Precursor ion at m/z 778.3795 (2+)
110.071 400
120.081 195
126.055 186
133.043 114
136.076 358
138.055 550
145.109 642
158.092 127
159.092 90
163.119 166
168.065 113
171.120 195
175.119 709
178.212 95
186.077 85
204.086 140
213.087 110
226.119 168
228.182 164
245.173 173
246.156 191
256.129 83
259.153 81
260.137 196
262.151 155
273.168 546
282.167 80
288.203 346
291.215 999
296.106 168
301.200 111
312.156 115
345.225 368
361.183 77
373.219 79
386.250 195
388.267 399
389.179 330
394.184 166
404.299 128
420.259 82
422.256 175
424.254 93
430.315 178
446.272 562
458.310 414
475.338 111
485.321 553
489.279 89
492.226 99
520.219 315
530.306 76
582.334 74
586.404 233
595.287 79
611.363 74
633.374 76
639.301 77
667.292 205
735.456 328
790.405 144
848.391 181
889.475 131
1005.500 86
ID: [iTRAQ4plex]-DEMFVTAGN[Deamidated]GTIR
Certainty: confident
Other possibilities: none close
Elemental formula: C63[13C]3H106N17[15N]O23S | Monoisotopic mass: 1554.7470 Da | Explained intensity: 29% | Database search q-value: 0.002 | Protein's organism: Mus musculus
Fragment annotation:
110.071 400 unassigned
120.081 195 immonium F
126.055 186 unassigned
133.043 114 unassigned
136.076 358 unassigned
138.055 550 unassigned
145.109 642 tag ion
158.092 127 y(1)-NH3
159.092 90 unassigned
163.119 166 unassigned
168.065 113 unassigned
171.120 195 unassigned
175.119 709 y(1)
178.212 95 unassigned
186.077 85 unassigned
204.086 140 unassigned
213.087 110 unassigned
226.119 168 unassigned
228.182 164 unassigned
245.173 173 unassigned
246.156 191 unassigned
256.129 83 unassigned
259.153 81 unassigned
260.137 196 b(1)
262.151 155 unassigned
273.168 546 unassigned
282.167 80 unassigned
288.203 346 y(2)
291.215 999 unassigned
296.106 168 unassigned
301.200 111 unassigned
312.156 115 unassigned
345.225 368 unassigned
361.183 77 a(2)
373.219 79 unassigned
386.250 195 unassigned
388.267 399 unassigned
389.179 330 b(2)
394.184 166 unassigned
404.299 128 unassigned
420.259 82 unassigned
422.256 175 unassigned
424.254 93 unassigned
430.315 178 unassigned
446.272 562 y(4)
458.310 414 unassigned
475.338 111 unassigned
485.321 553 unassigned
489.279 89 unassigned
492.226 99 a(3)
520.219 315 b(3)
530.306 76 unassigned
582.334 74 unassigned
586.404 233 unassigned
595.287 79 unassigned
611.363 74 unassigned
633.374 76 unassigned
639.301 77 unassigned
667.292 205 b(4)
735.456 328 unassigned
790.405 144 y(8)
848.391 181 unassigned
889.475 131 y(9)
1005.500 86 unassigned

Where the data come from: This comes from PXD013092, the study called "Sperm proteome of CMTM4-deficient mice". The sample analysed here came from Mus musculus. Digestion: trypsin. Instrument | Q Exactive.